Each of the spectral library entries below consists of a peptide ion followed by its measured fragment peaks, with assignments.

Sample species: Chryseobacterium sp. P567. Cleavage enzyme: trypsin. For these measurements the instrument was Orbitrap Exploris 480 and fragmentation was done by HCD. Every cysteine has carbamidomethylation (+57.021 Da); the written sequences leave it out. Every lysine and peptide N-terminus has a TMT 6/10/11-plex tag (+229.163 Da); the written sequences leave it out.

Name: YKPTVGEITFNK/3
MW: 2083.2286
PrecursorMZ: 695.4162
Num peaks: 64
110.071 5
120.081 10 F immonium
173.149 5
202.078 23
221.128 9
230.170 90 intact tag
313.244 5
330.271 5
361.752 18
365.238 7 a1
375.750 27 b2²⁺
376.276 28 y1
393.234 15 b1
452.785 6
460.802 11
473.293 5 y2-NH3
474.800 28 b4²⁺
490.319 48 y2
510.336 32
524.334 25 b5²⁺
552.844 20 b6²⁺
586.339 4
593.365 6
594.368 8
595.373 9
603.368 35
617.366 100 b7²⁺
637.387 44 y3
659.911 12
673.908 31 b8²⁺
674.410 31 b8²⁺ 13C
680.745 7
689.413 5 prec-H2O³⁺
689.748 18 prec-NH3³⁺
699.423 5
702.428 7
702.928 9
715.426 13 b9-H2O²⁺
715.927 14 b9-H2O²⁺ 13C
724.432 24 b9²⁺
724.933 26 b9²⁺ 13C
738.434 68 y4
750.491 17 b2
798.469 5
846.509 7 y11²⁺
847.009 10 y11²⁺ 13C
851.517 18 y5
855.484 8
928.039 7
955.550 6
963.558 9
964.058 30
964.559 50
980.563 6 y6
1037.582 28 y7
1047.660 5 b5
1079.609 5
1136.652 6 y8
1205.731 4 a7
1233.724 17 b7
1334.753 19 y10
1346.818 4 b8
1773.993 4
1775.981 4
Probability correct: 99%

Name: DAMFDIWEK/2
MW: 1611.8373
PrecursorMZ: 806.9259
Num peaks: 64
110.071 21
120.081 33 F immonium
136.075 24
159.091 10 W immonium
173.128 5
173.149 5
175.119 9
176.160 6
188.159 6
201.122 5
202.078 53
228.133 4
230.170 100 intact tag
248.181 19
273.212 9
301.205 6
343.252 6
345.197 23 b1
376.276 52 y1
388.240 8 a2
416.234 18 b2
433.297 11
473.324 4
504.328 5
505.317 16 y2
519.275 6 a3
547.274 18 b3
601.352 6
619.378 6
656.419 6
666.343 4 a4
678.359 5
691.398 23 y3
693.408 10
694.342 8 b4
774.457 5
774.964 31
775.456 6
787.374 5
789.434 5
790.380 7
797.912 5 prec-H2O²⁺
804.482 22 y4
809.368 72 b5
858.418 7
894.449 4
906.454 5
913.509 5
919.508 9 y5
922.452 25 b6
957.475 5
958.480 6
1066.573 12 y6
1108.534 9 b7
1197.601 5
1237.566 10 b8
1255.578 5
1268.655 9 y8
1383.663 6
1391.768 5
1454.703 11
1455.715 25
1456.698 12
1458.713 10
Probability correct: 99%

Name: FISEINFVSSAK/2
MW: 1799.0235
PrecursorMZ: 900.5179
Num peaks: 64
110.071 4
120.081 9 F immonium
136.075 5
173.149 5
175.119 3
175.156 7
188.160 7
202.077 23
229.167 3
230.170 100 intact tag
248.181 6
349.244 23 a1
376.276 44 y1
377.239 70 b1
447.312 20 y2
462.328 13 a2
473.327 4
490.322 39 b2
530.349 3
534.345 24 y3
577.355 21 b3
603.369 3 y4-H2O
621.377 47 y4
630.365 4
631.368 5
659.406 5
660.410 7
678.401 18 a4
688.386 7 b4-H2O
706.396 67 b4
720.444 26 y5
743.450 3
744.457 4
791.485 8 a5
815.488 6
819.480 33 b5
867.512 20 y6
882.522 5
885.515 6
891.512 17 prec-H2O²⁺
933.523 38 b6
964.531 4 y7-NH3
981.555 40 y7
984.588 3
992.526 4
1052.595 7 a7
1080.592 32 b7
1094.640 21 y8
1179.659 25 b8
1223.680 10 y9
1248.681 3 b9-H2O
1266.691 11 b9
1310.713 35 y10
1335.717 5 b10-H2O
1353.728 4 b10
1406.749 5 b11-H2O
1423.799 18 y11
1570.866 10
1624.878 3
1625.888 6
1627.893 4
1641.906 12
1642.908 33
1645.913 21
Probability correct: 99%

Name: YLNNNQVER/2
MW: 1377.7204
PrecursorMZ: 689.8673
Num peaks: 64
112.087 6 R-NH3 immonium
116.070 6
135.846 3
135.958 4
136.069 4
158.092 7 y1-NH3
173.149 6
175.119 67 y1
186.153 5
202.078 33
229.093 4 internal NN
230.170 63 intact tag
269.124 9
287.135 7 y2-NH3
304.161 6 y2
365.238 20 a1
367.705 3
386.203 4 y3-NH3
393.233 45 b1
402.216 3
403.229 5 y3
407.700 4
416.214 8
424.727 12
433.241 5
471.729 3
478.323 5 a2
480.243 4
488.756 9
498.753 5
506.317 24 b2
531.288 3 y4
620.360 22 b3
628.306 6 y5-NH3
645.331 7 y5
657.403 3
657.905 12
680.862 7 prec-H2O²⁺
681.354 34 prec-NH3²⁺
706.407 4 a4
734.403 24 b4
742.343 4 y6-NH3
759.372 8 y6
831.416 4 b5-NH3
848.445 20 b5
856.392 6 y7-NH3
865.471 5
873.415 26 y7
948.507 8 a6
959.477 6 b6-NH3
969.475 4 y8-NH3
976.503 27 b6
986.500 41 y8
1075.573 12 b7
1076.561 3
1149.562 28
1187.580 4 b8-NH3
1204.611 19 b8
1205.581 8
1206.585 15
1221.597 6
1222.602 69
1223.610 79
1224.608 100
Probability correct: 99%

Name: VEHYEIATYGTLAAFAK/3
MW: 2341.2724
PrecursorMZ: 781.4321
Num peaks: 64
110.071 7 H immonium
120.081 17 F immonium
136.075 30 Y immonium
175.119 3
202.077 12
215.139 4 internal TL
230.170 28 intact tag
237.123 5 internal TY-CO
265.118 4 internal TY
268.164 3
293.113 4 internal YE
298.174 10 b3²⁺
304.128 4 internal TYG-H2O
322.140 4 internal TYG
329.238 3 b1
343.254 3
365.707 3
376.275 41 y1
379.705 13 b4²⁺
405.177 4
430.229 11
443.725 5
444.226 100 b5²⁺
447.312 42 y2
458.280 8 b2
463.307 5
486.771 15
500.768 50 b6²⁺
527.280 3 b7-H2O²⁺
536.287 40 b7²⁺
564.797 5
572.813 3
576.393 3
577.805 75 b8-H2O²⁺
586.810 20 b8²⁺
594.381 51 y3
595.339 21 b3
645.331 6
654.342 4
659.336 9 b9-H2O²⁺
665.418 47 y4
668.340 3 b9²⁺
668.401 10
687.848 4 b10-H2O²⁺
696.853 16 b10²⁺
724.370 3
729.366 6
736.454 49 y5
738.371 26 b11-H2O²⁺
747.375 5 b11²⁺
753.489 3
758.402 11 b4
849.536 13 y6
859.454 3 a5
887.444 27 b5
950.583 5 y7
972.537 3 a6
1000.528 18 b6
1007.607 14 y8
1071.566 16 b7
1154.604 7 b8-H2O
1170.672 4 y9
1172.609 6 b8
1404.708 4
Probability correct: 99%